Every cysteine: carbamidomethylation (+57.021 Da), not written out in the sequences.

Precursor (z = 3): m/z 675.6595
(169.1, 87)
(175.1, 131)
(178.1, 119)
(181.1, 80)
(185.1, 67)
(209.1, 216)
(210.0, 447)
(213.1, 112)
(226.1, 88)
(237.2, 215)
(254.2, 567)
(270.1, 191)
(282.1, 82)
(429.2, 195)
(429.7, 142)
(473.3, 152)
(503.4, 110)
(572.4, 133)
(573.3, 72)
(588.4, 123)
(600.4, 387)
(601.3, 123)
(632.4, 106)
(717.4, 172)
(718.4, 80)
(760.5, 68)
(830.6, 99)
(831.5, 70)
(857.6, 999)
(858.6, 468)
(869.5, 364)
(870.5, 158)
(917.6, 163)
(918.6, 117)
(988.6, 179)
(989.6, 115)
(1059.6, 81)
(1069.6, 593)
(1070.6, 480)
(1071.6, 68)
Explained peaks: 175.1: y1, 473.3: y4, 572.4: a6, 588.4: y5, 600.4: b6, 601.3: b6+i, 717.4: y6, 718.4: y6+i, 830.6: y7, 869.5: b9, 870.5: b9+i, 917.6: y8, 918.6: y8+i, 988.6: y9, 989.6: y9+i, 1059.6: y10
Sequence: RGEEGAPGDPAASLEDNLAR
Reliability: 99%
Other candidates: nothing close
Cleavages seen: 10 of 19 | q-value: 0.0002 | Neutral mass: 2023.957 Da | Residues whose order the peaks leave open: R1-A6, P7-D9, N17-A19

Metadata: Proteolytic enzyme: trypsin. Which fragmentation method? HCD. The fragment scans are low resolution (about ±0.5 m/z).